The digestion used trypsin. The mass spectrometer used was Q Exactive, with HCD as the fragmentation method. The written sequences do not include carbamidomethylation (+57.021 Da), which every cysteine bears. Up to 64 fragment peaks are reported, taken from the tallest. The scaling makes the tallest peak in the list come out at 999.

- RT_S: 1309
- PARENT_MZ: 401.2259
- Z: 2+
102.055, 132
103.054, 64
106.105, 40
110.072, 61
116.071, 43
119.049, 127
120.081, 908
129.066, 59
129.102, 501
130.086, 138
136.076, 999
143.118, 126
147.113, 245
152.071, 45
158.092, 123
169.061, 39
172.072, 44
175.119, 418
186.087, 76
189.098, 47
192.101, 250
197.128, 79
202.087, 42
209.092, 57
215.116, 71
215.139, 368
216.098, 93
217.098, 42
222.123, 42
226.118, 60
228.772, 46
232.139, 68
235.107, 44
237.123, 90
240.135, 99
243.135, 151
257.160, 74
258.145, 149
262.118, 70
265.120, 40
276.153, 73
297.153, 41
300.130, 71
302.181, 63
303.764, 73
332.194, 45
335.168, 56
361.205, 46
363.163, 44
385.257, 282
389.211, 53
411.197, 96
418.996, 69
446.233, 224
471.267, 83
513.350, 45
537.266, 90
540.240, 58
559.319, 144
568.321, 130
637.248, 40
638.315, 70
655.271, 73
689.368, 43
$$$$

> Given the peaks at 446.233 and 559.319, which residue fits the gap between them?
With a residue mass of 113.084, leucine or isoleucine (L/I) matches the gap of 113.086.

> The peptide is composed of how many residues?
8 residues long.

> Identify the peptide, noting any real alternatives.
- LEIGGGQK | high, 99%

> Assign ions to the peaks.
147.11 -> y(1), 332.19 -> y(3), 389.21 -> y(4), 446.23 -> y(5), 559.32 -> y(6), 243.14 -> b(2), 129.10 -> y(1)-H2O, 130.09 -> y(1)-NH3, 257.16 -> y(2)-H2O, 258.15 -> y(2)-NH3, 638.32 -> b(7)-NH3, 215.14 -> a(2), 102.06 -> imm(E)

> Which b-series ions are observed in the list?
b2.

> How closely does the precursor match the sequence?
The error is -2.5 ppm, given a calculated m/z of 401.2269.

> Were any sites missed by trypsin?
None were missed.